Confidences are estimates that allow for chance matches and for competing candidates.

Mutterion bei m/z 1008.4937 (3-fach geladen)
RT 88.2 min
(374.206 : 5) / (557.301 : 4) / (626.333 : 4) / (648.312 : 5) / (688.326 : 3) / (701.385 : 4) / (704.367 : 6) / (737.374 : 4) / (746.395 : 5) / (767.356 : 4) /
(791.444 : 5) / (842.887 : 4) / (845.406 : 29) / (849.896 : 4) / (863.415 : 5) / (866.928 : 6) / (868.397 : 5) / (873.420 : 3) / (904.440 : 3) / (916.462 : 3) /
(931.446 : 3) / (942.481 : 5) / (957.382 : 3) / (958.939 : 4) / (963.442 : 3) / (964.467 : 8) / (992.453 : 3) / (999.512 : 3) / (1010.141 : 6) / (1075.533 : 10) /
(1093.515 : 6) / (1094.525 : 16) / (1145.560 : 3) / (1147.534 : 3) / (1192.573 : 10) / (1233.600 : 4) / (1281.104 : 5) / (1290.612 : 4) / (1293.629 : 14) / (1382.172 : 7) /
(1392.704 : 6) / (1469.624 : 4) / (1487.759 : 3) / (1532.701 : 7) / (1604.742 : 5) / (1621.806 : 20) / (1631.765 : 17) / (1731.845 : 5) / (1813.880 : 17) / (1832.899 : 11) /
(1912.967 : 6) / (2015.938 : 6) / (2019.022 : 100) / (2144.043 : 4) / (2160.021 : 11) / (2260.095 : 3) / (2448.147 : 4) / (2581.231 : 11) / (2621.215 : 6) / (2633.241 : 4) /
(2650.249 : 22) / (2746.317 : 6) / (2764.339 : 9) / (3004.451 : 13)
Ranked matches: {"M[+15.9949]LLADQGQSWKEEVVTVETW[+15.9949]QEGSLK": "35%", "another sequence or form": "65%"}
Fragment matches: {"374.21": "b3", "688.33": "b6", "737.37": "y13-18^2", "746.40": "y13^2", "845.41": "y7-18", "863.42": "y7", "866.93": "y15-17^2", "873.42": "b8", "916.46": "b16^2", "964.47": "y8", "1093.52": "y9", "1192.57": "y10", "1281.10": "y22-18^2", "1293.63": "y11", "1382.17": "y24^2", "1392.70": "y12", "1532.70": "b13", "1631.77": "b14", "1731.85": "y15-18", "1813.88": "b16-18", "1912.97": "b17-18", "2144.04": "b19-17", "2633.24": "y23-17", "2650.25": "y23", "2746.32": "b24-18"}

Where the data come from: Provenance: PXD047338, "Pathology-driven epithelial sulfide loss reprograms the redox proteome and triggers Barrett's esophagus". Organism: Homo sapiens. Recorded for this sample: material: esophageal biopsy. For digestion, trypsin was used. Mass spectrometer: timsTOF Pro 2.